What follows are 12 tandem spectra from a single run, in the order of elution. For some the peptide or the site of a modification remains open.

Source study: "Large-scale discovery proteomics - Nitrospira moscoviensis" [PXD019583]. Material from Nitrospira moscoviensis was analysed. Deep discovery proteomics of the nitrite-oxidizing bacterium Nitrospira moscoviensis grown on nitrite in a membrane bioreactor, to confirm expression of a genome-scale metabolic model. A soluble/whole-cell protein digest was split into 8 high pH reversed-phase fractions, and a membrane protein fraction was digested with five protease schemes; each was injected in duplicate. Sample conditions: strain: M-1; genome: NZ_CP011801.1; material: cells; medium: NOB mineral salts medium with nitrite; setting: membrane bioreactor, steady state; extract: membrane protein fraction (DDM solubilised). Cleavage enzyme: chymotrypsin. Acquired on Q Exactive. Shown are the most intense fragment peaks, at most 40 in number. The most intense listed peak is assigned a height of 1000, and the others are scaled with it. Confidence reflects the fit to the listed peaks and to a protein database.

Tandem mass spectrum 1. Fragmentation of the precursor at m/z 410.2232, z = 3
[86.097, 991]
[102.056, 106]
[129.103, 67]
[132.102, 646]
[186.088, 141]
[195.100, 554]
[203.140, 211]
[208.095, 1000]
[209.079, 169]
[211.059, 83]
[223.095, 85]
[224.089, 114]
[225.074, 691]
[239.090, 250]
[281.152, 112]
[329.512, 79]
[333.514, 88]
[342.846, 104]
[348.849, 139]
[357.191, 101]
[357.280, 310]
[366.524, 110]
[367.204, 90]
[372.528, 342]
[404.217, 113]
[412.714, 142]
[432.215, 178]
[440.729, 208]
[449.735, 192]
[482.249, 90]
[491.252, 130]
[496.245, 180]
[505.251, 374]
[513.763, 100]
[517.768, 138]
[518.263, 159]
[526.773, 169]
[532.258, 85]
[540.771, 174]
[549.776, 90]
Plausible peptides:
- EARGRRDGQAL, 80%
Labelled peaks: 86.097: imm(L/I), 102.056: a1, 132.102: y1, 203.140: y2, 357.191: b3, 404.217: precursor-H2O^3, 412.714: b7-NH3^2, 440.729: b8-H2O^2, 449.735: b8^2, 505.251: b9-NH3^2, 513.763: b9^2, 540.771: b10-NH3^2

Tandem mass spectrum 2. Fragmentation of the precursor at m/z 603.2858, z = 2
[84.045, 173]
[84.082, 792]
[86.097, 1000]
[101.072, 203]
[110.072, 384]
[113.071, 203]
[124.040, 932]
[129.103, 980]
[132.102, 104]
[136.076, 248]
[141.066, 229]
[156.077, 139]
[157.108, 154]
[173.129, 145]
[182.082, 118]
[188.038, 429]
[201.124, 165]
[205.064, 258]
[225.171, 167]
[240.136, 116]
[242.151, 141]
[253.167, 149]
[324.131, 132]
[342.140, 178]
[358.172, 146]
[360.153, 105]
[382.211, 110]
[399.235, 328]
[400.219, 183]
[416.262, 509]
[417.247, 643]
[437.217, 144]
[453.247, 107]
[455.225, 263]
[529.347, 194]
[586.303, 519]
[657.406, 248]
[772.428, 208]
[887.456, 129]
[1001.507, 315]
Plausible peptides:
- GM[Oxidation]NDDQIRQL, 99%
Mods: oxidation on M2 | Calculated mass: 1204.5506 Da | Backbone bonds with an ion: 7 of 9 | Residues the ladder does not order: G1-M2, R8-Q9
Labelled peaks: 84.045: imm(Q-NH3), 86.097: imm(L/I), 101.072: imm(Q), 132.102: y1, 141.066: b2-CH4SO, 205.064: b2, 242.151: y2-H2O, 399.235: y3-NH3, 416.262: y3, 529.347: y4, 657.406: y5, 772.428: y6, 887.456: y7, 1001.507: y8

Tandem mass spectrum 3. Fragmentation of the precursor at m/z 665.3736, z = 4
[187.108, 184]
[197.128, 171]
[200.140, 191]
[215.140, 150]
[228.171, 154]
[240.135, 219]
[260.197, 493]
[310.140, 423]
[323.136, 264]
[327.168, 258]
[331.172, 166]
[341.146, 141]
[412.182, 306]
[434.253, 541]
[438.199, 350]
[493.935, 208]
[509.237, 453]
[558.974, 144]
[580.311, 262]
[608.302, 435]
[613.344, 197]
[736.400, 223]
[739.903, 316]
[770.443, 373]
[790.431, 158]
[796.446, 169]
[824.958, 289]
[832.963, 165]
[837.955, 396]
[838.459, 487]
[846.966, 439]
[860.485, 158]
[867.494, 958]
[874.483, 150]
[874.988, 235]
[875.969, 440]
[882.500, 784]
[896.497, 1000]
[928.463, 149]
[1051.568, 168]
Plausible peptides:
- SSRPGKGVNVQRPDLTVPPDQAVKL, 90%
Mods: none | Calculated mass: 2657.4613 Da | Backbone bonds with an ion: 8 of 24 | Residues the ladder does not order: S1-R3, P4-K6, G7-D14, P19-V23, K24-L25
Labelled peaks: 197.128: internal-VP, 215.140: internal-LT, 228.171: internal-VK, 260.197: y2, 310.140: internal-PPD, 327.168: b7-NH3^2, 331.172: b3, 341.146: internal-PDQ, 412.182: internal-PDQA, 434.253: y8^2, 438.199: internal-PPDQ, 509.237: internal-PPDQA, 608.302: internal-PPDQAV, 613.344: b6, 739.903: b14^2, 770.443: y7, 796.446: b15^2, 837.955: b16-H2O^2, 838.459: b16-NH3^2, 846.966: b16^2, 867.494: y8, 896.497: b17^2

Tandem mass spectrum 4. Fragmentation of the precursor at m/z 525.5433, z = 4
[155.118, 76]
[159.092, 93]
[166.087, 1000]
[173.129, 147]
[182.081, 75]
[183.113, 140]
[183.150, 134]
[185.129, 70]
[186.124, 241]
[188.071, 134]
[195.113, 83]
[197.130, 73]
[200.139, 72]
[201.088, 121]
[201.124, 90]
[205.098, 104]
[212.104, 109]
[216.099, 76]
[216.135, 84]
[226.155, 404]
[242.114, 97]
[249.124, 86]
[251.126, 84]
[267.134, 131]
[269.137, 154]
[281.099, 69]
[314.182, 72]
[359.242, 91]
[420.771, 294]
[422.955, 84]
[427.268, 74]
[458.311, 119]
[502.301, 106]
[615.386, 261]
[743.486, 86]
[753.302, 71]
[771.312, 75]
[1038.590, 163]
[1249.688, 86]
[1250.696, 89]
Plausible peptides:
- GKQLGPRGLMPNPKTGTVTF, 90%
Mods: none | Calculated mass: 2098.1357 Da | Backbone bonds with an ion: 7 of 19 | Residues the ladder does not order: G1-K2, G5-M10, P11-N12, P13-V18
Labelled peaks: 166.087: y1, 186.124: b2, 249.124: y2-H2O, 267.134: y2, 314.182: b3, 427.268: b4, 1038.590: b10, 1249.688: b12, 1250.696: b12+i

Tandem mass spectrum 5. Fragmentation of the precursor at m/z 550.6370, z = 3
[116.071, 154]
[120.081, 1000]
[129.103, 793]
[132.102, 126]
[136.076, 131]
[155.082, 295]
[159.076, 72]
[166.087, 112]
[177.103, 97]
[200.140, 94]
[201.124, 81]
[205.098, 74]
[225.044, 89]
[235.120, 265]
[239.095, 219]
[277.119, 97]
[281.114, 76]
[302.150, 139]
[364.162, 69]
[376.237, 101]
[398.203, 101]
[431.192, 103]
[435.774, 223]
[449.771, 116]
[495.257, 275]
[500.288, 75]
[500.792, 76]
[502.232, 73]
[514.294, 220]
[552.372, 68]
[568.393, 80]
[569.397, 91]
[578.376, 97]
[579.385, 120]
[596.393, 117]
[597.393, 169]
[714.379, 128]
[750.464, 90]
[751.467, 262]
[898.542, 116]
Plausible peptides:
- AKTGGLADVTGALPHEL, 90%
Mods: none | Calculated mass: 1648.8784 Da | Backbone bonds with an ion: 5 of 16 | Residues the ladder does not order: A1-K2, T3-D8, V9-L13, H15-E16
Labelled peaks: 132.102: y1, 200.140: b2, 398.203: y3, 495.257: y4, 714.379: b8

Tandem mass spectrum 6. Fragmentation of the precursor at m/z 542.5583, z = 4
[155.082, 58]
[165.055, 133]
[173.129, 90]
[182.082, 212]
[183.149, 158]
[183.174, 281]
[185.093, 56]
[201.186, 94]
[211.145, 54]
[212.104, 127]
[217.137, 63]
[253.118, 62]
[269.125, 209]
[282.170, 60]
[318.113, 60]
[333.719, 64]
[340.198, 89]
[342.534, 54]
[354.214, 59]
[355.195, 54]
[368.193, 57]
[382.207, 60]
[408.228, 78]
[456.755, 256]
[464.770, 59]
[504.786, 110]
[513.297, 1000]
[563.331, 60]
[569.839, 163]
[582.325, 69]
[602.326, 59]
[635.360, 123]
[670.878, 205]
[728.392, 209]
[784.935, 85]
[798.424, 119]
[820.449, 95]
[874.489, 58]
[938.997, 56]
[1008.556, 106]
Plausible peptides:
- QTGIKAIDAMIPIGRGQREL, 99%
Mods: none | Calculated mass: 2166.1943 Da | Backbone bonds with an ion: 10 of 19 | Residues the ladder does not order: Q1-K5, G14-R15, G16-L20
Labelled peaks: 183.149: internal-IP-CO, 211.145: internal-IP, 212.104: b2-H2O, 269.125: b3-H2O, 318.113: internal-DAM, 342.534: y9^3, 382.207: b4-H2O, 408.228: y7^2, 464.770: y8^2, 504.786: y9-NH3^2, 513.297: y9^2, 569.839: y10^2, 582.325: b6-NH3, 602.326: y5, 635.360: y11^2, 670.878: y12^2, 728.392: y13^2, 784.935: y14^2, 798.424: y7-NH3, 820.449: y15^2, 1008.556: y9-NH3

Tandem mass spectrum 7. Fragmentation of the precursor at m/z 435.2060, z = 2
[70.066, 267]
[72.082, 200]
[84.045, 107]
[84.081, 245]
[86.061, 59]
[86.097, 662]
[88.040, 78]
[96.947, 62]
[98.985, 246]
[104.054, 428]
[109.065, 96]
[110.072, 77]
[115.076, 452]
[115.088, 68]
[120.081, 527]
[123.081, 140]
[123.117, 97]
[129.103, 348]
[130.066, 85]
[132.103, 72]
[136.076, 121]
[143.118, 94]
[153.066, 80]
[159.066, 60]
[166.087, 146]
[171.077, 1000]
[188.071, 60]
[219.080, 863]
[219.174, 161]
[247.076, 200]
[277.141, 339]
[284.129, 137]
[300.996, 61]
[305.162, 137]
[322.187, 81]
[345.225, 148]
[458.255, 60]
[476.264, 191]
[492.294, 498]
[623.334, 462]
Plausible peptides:
- DMMGIRF, 80%
Labelled peaks: 86.097: imm(L/I), 88.040: a1, 104.054: imm(M), 120.081: imm(F), 166.087: y1, 219.080: a2, 247.076: b2, 305.162: y2-NH3, 322.187: y2, 458.255: internal-MGIR, 492.294: y4, 623.334: y5

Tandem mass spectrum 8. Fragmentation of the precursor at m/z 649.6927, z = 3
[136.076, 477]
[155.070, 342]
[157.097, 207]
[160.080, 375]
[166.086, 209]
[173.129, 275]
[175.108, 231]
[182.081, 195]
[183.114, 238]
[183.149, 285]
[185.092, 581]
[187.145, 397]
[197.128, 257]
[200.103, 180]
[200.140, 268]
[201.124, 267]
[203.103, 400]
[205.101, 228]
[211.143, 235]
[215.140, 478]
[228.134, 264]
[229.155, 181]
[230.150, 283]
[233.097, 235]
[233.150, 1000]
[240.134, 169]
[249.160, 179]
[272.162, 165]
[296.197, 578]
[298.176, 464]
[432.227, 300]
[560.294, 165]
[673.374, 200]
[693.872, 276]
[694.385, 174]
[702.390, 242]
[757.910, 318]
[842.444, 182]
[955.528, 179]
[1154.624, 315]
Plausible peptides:
- MTKAQIIERVSEQVTTL, 90%
Mods: none | Calculated mass: 1946.0507 Da | Backbone bonds with an ion: 7 of 16 | Residues the ladder does not order: M1-T2, K3-A4, I7-E12, V14-T15, T16-L17
Labelled peaks: 205.101: a2, 215.140: y2-H2O, 233.097: b2, 233.150: y2, 432.227: b4, 560.294: b5, 673.374: b6, 693.872: b12^2, 694.385: y12^2, 757.910: b13^2

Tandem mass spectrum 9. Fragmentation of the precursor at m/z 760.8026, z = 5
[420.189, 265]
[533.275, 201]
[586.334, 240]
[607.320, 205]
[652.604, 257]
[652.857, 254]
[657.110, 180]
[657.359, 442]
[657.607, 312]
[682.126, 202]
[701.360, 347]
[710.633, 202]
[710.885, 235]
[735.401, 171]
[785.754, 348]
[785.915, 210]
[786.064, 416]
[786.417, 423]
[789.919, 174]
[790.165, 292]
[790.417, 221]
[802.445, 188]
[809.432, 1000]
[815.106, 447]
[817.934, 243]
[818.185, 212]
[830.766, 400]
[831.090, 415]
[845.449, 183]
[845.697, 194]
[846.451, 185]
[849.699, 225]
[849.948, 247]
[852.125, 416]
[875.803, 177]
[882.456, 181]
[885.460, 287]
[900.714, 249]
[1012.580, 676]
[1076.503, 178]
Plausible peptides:
- RVKSDDLERKLETARQESAAAAKAVDDANKQMAAL, 90%
Mods: none | Calculated mass: 3798.9646 Da | Backbone bonds with an ion: 10 of 34 | Residues the ladder does not order: R1-D5, L7-E12, T13-A21, A28-K30, Q31-L35
Labelled peaks: 533.275: y5, 586.334: b5, 701.360: b6, 735.401: b12^2, 785.754: b21^3, 809.432: b22^3, 846.451: y8, 852.125: b23^3, 875.803: b24^3, 1076.503: y10

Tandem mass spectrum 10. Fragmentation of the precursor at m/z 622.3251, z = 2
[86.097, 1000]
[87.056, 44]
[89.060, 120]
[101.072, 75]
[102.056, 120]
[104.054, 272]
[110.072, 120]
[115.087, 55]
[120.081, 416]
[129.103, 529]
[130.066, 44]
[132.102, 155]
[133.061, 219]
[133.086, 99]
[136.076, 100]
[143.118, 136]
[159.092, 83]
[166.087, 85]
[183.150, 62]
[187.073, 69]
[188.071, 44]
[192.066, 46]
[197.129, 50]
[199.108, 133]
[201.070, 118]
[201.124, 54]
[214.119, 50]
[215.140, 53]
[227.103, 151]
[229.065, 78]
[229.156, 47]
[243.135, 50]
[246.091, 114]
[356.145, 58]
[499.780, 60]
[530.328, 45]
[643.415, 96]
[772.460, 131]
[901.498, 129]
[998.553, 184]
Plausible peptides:
- MNPEELERLL, 98%
Mods: none | Calculated mass: 1242.6278 Da | Backbone bonds with an ion: 6 of 9 | Residues the ladder does not order: M1-N2, E7-L9
Labelled peaks: 86.097: imm(L/I), 87.056: imm(N), 102.056: imm(E), 104.054: imm(M), 132.102: y1, 199.108: internal-PE-CO, 215.140: internal-EL-CO, 227.103: internal-PE, 229.065: b2-NH3, 243.135: internal-EL, 246.091: b2, 356.145: internal-PEE, 499.780: y8^2, 530.328: y4, 643.415: y5, 772.460: y6, 901.498: y7, 998.553: y8

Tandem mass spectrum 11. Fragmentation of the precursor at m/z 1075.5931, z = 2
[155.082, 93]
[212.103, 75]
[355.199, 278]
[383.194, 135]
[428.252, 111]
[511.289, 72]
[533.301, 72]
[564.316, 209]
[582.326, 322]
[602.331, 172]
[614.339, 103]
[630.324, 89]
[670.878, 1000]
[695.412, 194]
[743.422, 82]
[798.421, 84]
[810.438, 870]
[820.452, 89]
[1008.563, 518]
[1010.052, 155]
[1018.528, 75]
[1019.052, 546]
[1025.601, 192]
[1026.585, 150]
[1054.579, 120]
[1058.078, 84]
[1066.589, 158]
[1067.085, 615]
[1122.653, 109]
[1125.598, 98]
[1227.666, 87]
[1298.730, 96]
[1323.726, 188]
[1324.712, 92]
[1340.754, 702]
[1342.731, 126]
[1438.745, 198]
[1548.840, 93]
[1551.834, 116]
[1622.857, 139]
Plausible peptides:
- [Gln->pyro-Glu]-QTGIKAIDAMIPIGRGQREL, 90%
Mods: cyclisation to pyroglutamate on the N-terminus | Calculated mass: 2149.1678 Da | Backbone bonds with an ion: 8 of 19 | Residues the ladder does not order: Q1-I4, A9-I11, P12-R15, G16-E19
Labelled peaks: 355.199: a4, 383.194: b4, 428.252: internal-KAID, 511.289: b5, 564.316: b6-H2O, 582.326: b6, 602.331: y5, 670.878: y12^2, 695.412: b7, 798.421: y7-NH3, 810.438: b8, 820.452: y15^2, 1008.563: y9-NH3, 1010.052: b19^2, 1025.601: y9, 1066.589: precursor-H2O^2, 1067.085: precursor-NH3^2, 1125.598: b11, 1323.726: y12-NH3, 1340.754: y12, 1438.745: y13-NH3, 1548.840: b15, 1551.834: y14-NH3, 1622.857: y15-NH3

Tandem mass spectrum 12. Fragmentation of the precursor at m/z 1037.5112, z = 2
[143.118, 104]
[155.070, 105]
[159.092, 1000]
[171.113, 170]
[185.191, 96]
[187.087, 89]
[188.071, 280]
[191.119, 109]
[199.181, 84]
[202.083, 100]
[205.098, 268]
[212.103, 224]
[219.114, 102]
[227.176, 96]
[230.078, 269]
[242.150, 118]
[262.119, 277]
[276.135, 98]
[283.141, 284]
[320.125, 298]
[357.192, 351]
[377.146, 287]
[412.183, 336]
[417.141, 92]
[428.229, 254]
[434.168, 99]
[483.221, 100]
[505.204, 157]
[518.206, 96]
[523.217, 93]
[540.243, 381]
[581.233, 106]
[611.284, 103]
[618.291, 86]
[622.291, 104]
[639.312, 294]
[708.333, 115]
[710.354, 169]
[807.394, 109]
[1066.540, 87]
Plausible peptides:
- AVWAPNAEQVSVIGAFNDW, 99%
Mods: none | Calculated mass: 2072.9956 Da | Backbone bonds with an ion: 9 of 18 | Residues the ladder does not order: A1-V2, P5-A7, E8-V10, S11-A15
Labelled peaks: 143.118: a2, 159.092: imm(W), 171.113: b2, 187.087: y1-H2O, 191.119: internal-AF-CO, 202.083: internal-ND-CO, 205.098: y1, 212.103: internal-PN, 219.114: internal-AF, 230.078: internal-ND, 242.150: internal-IGA, 262.119: internal-FN, 276.135: internal-GAF, 283.141: internal-APN, 320.125: y2, 357.192: b3, 377.146: internal-FND, 412.183: internal-PNAE, 417.141: y3-NH3, 428.229: b4, 434.168: y3, 540.243: internal-PNAEQ, 581.233: y4, 622.291: b6-NH3, 639.312: internal-PNAEQV, 710.354: b7, 1066.540: b10